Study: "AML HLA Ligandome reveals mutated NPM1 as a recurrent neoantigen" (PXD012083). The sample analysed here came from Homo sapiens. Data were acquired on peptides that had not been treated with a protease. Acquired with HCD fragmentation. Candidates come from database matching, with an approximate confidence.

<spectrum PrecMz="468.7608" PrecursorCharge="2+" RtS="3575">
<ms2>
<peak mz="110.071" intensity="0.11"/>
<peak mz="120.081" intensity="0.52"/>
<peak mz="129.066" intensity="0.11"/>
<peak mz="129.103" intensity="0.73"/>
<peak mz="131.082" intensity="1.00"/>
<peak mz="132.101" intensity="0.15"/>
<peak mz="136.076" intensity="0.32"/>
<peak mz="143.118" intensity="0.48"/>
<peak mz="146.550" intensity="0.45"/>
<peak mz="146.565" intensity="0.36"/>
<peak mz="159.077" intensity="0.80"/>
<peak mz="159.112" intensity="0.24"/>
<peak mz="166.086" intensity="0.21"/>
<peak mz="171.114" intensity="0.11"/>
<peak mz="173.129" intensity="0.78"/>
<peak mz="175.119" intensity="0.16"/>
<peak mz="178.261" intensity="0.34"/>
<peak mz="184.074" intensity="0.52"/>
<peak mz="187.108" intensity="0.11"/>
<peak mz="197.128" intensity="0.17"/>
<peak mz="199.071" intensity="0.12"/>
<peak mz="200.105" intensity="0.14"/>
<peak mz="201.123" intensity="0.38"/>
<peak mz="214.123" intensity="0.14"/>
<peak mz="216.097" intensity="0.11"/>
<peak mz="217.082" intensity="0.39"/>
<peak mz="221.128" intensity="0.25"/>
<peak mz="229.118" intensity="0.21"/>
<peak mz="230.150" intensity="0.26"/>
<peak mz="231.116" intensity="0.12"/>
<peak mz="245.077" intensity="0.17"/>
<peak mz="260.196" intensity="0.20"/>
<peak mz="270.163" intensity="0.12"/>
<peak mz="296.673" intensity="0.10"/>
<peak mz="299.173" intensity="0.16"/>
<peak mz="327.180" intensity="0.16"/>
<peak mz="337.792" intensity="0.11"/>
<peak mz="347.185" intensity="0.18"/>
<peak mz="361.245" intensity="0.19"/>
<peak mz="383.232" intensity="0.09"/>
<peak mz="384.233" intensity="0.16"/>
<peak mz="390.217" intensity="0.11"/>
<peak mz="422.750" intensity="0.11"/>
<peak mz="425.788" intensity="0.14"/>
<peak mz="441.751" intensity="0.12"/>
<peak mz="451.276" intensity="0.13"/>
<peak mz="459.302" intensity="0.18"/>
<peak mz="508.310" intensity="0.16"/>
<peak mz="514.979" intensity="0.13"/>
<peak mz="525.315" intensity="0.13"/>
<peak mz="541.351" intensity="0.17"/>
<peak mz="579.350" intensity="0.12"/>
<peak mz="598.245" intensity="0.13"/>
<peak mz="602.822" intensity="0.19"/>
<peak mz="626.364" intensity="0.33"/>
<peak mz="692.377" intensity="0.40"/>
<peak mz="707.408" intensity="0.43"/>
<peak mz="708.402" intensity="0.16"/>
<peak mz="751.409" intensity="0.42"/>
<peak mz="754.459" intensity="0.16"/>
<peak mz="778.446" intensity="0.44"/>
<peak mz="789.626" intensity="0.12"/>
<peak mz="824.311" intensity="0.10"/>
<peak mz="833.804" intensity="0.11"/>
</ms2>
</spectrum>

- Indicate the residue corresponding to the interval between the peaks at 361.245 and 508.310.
  Observed difference: 147.065. Matching residue: phenylalanine (F). Residue mass: 147.068.

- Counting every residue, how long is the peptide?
  Its length is 10 residues.

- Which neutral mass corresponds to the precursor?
  Mass (neutral) 935.507 Da, computed as (m/z − 1.00728) × 2.

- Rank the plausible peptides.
  SAAGAAFTKL
Estimated probability: 99%
Alternative assignments: none close

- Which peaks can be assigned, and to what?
  a2 131.082
b2 159.077
F immonium 120.081
y8 778.446
y7 707.408
y2 260.196
y3 361.245
y4 508.310
y1 132.101
AAG internal 200.105
y5 579.350

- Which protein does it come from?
  BPTF-associated chromatin complex component 1 (BACC1, Q8IXM2), residues 13 to 22.

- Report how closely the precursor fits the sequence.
  Compared with the calculated m/z (468.7611), the error amounts to -0.6 ppm.